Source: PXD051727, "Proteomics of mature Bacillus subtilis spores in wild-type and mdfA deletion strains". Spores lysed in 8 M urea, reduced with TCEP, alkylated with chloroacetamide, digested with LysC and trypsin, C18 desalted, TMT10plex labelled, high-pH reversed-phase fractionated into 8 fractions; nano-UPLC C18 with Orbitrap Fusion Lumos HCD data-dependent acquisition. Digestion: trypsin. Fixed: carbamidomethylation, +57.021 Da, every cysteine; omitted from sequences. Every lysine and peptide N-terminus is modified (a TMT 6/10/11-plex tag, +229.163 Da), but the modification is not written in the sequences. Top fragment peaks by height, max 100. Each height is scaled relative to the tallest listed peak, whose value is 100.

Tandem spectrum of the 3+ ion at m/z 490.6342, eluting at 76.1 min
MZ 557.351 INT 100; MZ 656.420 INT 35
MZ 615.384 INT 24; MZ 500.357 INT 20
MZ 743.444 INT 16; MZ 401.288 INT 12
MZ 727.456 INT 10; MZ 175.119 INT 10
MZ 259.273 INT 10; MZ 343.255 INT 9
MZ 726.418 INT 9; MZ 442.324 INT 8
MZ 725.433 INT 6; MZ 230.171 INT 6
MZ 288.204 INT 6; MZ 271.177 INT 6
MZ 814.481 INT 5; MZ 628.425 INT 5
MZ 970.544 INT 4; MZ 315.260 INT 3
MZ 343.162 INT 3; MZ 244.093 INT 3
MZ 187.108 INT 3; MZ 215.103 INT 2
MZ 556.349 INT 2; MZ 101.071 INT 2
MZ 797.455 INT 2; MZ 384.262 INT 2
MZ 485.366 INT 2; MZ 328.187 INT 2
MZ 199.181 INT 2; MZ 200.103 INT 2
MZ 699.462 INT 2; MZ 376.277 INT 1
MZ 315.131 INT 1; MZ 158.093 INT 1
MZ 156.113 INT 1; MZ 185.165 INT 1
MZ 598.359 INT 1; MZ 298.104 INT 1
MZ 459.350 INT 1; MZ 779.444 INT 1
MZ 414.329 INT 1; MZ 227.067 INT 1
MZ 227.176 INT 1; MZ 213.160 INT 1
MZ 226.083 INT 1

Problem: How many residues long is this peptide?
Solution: It has 11 residues.

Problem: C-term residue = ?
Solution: R, that is, arginine.

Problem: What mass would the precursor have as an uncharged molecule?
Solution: The value is 1468.881 Da, the product of (m/z − 1.00728) and 3.

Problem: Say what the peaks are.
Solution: 175.119 [y1]; 288.204 [y2]; 401.288 [y3]; 500.357 [y4]; 615.384 [y5]; 743.444 [y6]; 814.481 [y7]; 343.255 [b1]; 442.324 [b2]; 557.351 [b3]; 656.420 [b4]; 727.456 [b5]; 970.544 [b7]; 158.093 [y1-17]; 271.177 [y2-17]; 384.262 [y3-17]; 598.359 [y5-17]; 725.433 [y6-18]; 726.418 [y6-17]; 797.455 [y7-17]; 315.260 [a1]; 414.329 [a2]; 628.425 [a4]; 699.462 [a5]; 185.165 [int VI-28]; 187.108 [int VD-28]; 199.181 [int II-28]; 200.103 [int AQ]; 213.160 [int VI]; 215.103 [int VD]; 227.176 [int II]; 244.093 [int QD]; 315.131 [int AQD]; 328.187 [int DVI]; 343.162 [int QDV]; 101.071 [Q immonium]; 230.171 [whole tag]

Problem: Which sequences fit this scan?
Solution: LVDVAQDVIIR
Estimated confidence: almost certain, 99%